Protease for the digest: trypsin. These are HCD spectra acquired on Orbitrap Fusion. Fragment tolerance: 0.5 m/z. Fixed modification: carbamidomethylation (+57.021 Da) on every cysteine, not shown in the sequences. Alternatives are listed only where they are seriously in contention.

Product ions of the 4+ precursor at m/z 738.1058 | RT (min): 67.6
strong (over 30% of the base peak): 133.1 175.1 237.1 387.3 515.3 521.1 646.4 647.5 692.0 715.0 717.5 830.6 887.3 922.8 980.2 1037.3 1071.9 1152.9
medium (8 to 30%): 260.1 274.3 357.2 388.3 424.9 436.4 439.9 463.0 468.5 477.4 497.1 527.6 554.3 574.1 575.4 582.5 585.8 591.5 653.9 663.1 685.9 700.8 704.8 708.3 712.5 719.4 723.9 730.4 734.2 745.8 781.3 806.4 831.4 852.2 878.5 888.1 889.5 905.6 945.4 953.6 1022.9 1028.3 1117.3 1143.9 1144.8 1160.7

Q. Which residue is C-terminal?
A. Arginine, R.

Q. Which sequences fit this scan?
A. VHAEHYSEVELEHVLADNCAMQLVR (99%)

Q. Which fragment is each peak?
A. 646.4 (y5) | 515.3 (y4) | 887.3 (b15^2+) | 1037.3 (b18^2+) | 922.8 (b16^2+) | 717.5 (y6) | 647.5 (y5 iso1) | 521.1 (b13^3+) | 1152.9 (b20^2+) | 692.0 (b18^3+) | 237.1 (b2) | 980.2 (b17^2+) | 175.1 (y1) | 387.3 (y3) | 830.6 (b14^2+) | 653.9 (b17^3+) | 591.5 (b10^2+) | 477.4 (b8^2+) | 781.3 (b13^2+) | 274.3 (y2) | 1117.3 (b19^2+) | 953.6 (b8) | 712.5 (b12^2+) | 806.4 (b7-18) | 719.4 (b6-18)

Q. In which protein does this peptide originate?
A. 3-isopropylmalate dehydrogenase (leuB, A0A1S1P389), residues 210 to 234.